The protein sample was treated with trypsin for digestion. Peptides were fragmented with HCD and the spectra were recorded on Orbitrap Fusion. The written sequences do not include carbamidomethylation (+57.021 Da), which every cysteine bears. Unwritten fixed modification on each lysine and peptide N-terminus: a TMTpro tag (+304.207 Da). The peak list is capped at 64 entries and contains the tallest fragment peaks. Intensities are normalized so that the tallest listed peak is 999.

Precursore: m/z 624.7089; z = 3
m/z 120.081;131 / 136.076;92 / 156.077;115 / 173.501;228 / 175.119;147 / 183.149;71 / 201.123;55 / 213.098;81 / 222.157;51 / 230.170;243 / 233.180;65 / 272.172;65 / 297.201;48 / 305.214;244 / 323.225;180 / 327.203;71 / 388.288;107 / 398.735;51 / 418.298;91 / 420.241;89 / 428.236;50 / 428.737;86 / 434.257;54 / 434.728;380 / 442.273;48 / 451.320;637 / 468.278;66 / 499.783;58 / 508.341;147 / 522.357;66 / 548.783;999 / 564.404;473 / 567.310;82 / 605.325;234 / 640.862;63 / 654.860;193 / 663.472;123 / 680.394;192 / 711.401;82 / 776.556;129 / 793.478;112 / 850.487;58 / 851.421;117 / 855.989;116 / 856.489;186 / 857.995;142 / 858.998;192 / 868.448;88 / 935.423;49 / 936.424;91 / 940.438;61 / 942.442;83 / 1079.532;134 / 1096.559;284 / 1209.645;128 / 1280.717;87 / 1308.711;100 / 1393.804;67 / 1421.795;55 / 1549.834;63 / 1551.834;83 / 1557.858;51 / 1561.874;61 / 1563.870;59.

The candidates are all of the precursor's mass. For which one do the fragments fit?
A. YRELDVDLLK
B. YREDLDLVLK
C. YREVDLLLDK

Option B.

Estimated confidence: very strong
Marked peaks: 548.783 = b6^2+, 451.320 = y1, 564.404 = y2, 434.728 = b4^2+, 1096.559 = b6, 305.214 = intact tag, 605.325 = b7^2+, 654.860 = b8^2+, 1079.532 = b6-NH3, 776.556 = y4, 1209.645 = b7, 663.472 = y3, 851.421 = b4-NH3, 1308.711 = b8, 136.076 = immonium Y, 868.448 = b4, 1280.717 = a8, 711.401 = b9^2+, 1393.804 = a9, 468.278 = b1, 1421.795 = b9